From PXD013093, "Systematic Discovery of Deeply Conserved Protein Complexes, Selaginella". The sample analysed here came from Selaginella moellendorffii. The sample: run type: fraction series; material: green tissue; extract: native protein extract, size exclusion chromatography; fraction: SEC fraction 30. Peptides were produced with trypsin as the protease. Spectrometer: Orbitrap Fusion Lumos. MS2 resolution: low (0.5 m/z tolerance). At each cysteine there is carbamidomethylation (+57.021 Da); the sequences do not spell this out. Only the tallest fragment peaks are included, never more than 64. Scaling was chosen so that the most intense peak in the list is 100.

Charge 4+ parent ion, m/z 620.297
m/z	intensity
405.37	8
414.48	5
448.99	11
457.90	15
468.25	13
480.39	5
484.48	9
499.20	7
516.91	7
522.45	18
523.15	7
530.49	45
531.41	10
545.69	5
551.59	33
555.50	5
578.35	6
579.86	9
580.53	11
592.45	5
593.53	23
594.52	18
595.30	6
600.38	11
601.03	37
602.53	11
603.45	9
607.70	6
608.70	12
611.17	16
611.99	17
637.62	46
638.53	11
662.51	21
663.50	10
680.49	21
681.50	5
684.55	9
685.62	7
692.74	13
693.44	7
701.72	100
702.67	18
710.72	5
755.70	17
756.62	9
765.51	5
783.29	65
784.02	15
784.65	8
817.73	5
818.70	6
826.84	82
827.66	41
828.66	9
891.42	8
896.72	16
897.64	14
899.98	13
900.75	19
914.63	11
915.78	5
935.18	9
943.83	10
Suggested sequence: HNVEISFSYQDVDAAYEHVVR
Estimated confidence: 0.99
Modified residues: none; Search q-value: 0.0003; Protein: VOC domain-containing protein (SELMODRAFT_177122, D8S5R5); Location: 77-97; Organism: Selaginella moellendorffii; Neutral mass: 2477.159 Da
Explained peaks: 701.72 [y12++], 826.84 [y14++], 783.29 [y13++], 637.62 [y11++], 551.59 [y14+++], 593.53 [b5], 662.51 [b6-H2O], 680.49 [b6], 457.90 [b8++], 914.63 [b8], 663.50 [b6-H2O isotope], 943.83 [y16++], 681.50 [b6 isotope], 915.78 [b8 isotope], 710.72 [b12++], 480.39 [b4], 414.48 [b7++]